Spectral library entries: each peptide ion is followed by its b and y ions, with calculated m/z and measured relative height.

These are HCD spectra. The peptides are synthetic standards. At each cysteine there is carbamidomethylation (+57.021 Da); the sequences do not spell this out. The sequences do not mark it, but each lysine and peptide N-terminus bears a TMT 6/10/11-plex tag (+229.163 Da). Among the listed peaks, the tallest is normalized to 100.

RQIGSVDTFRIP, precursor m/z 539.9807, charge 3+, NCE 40
116.071  30 "y1+", 193.639  10 "b1++", 229.155  5 "y2+",
257.669  13 "b2++", 314.211  3 "b3++", 342.721  7 "b4++",
385.256  6 "y3+", 386.237  12 "b5++", 386.271  5 "b1+",
435.772  8 "b6++", 493.285  100 "b7++", 514.330  2 "b2+",
532.324  12 "y4+", 543.809  38 "b8++", 616.835  5 "y11++",
617.343  14 "b9++", 633.372  40 "y5+", 684.435  2 "b4+",
695.394  2 "b10++", 748.399  31 "y6+", 771.467  3 "b5+",
847.467  6 "y7+", 870.536  1 "b6+", 934.499  5 "y8+",
985.563  3 "b7+", 991.521  8 "y9+", 1086.610  2 "b8+",
1104.605  2 "y10+", 1232.663  2 "y11+", 1233.679  2 "b9+"

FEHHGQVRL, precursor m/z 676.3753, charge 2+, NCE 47
288.203  11 "y2+", 377.239  48 "b1+", 387.271  4 "y3+",
390.703  15 "b4++", 419.214  35 "b5++", 483.243  13 "b6++",
506.281  100 "b2+", 572.352  18 "y5+", 643.340  91 "b3+",
709.410  15 "y6+", 780.399  6 "b4+", 837.421  5 "b5+",
846.469  15 "y7+"

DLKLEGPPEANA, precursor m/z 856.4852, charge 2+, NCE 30
204.098  8 "y2+", 275.135  3 "y3+", 345.197  33 "b1+",
458.281  9 "b2+", 501.230  9 "y5+", 557.847  58 "b6++",
598.283  44 "y6+", 606.374  61 "b7++", 654.900  8 "b8++",
655.305  14 "y7+", 719.421  100 "b9++", 754.940  64 "b10++",
784.347  2 "y8+", 811.961  50 "b11++", 815.539  15 "b3+",
897.431  1 "y9+", 928.623  9 "b4+", 1057.666  22 "b5+",
1114.687  17 "b6+", 1254.689  2 "y10+", 1367.773  3 "y11+",
1437.835  2 "b9+", 1508.872  1 "b10+"

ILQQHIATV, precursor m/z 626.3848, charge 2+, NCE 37
110.071  100 "imm(H)", 219.134  7 "y2+", 343.254  11 "b1+",
403.255  15 "y4+", 425.261  98 "b5++", 456.338  16 "b2+",
481.803  16 "b6++", 517.321  9 "b7++", 540.314  1 "y5+",
567.845  1 "b8++", 584.397  29 "b3+", 712.456  71 "b4+",
849.514  9 "b5+"

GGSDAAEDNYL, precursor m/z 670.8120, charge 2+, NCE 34
132.102  3 "y1+", 295.165  19 "y2+", 431.245  4 "b3+",
546.272  46 "b4+", 617.309  85 "b5+", 688.346  100 "b6+",
817.389  50 "b7+", 932.416  56 "b8+", 1046.459  69 "b9+"

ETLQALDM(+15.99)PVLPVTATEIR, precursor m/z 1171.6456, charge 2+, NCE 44
175.119  49 "y1+", 288.203  50 "y2+", 359.213  89 "b1+",
417.246  10 "y3+", 460.260  100 "b2+", 518.293  6 "y4+",
573.345  60 "b3+", 589.330  13 "y5+", 690.378  7 "y6+",
701.403  96 "b4+", 772.440  50 "b5+", 789.446  3 "y7+",
885.524  17 "b6+", 886.499  28 "y8+", 999.583  8 "y9+",
1000.551  43 "b7+", 1098.652  3 "y10+", 1147.587  2 "b8+",
1195.704  24 "y11+"

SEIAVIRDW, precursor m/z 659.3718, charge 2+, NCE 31
205.097  7 "y1+", 317.202  10 "b1+", 320.124  14 "y2+",
446.245  28 "b2+", 476.225  4 "y3+", 499.813  47 "b7++",
557.327  100 "b8++", 559.329  18 "b3+", 589.309  7 "y4+",
630.366  57 "b4+", 688.378  8 "y5+", 729.434  74 "b5+",
759.415  22 "y6+", 842.518  30 "b6+", 872.499  31 "y7+",
1001.541  18 "y8+"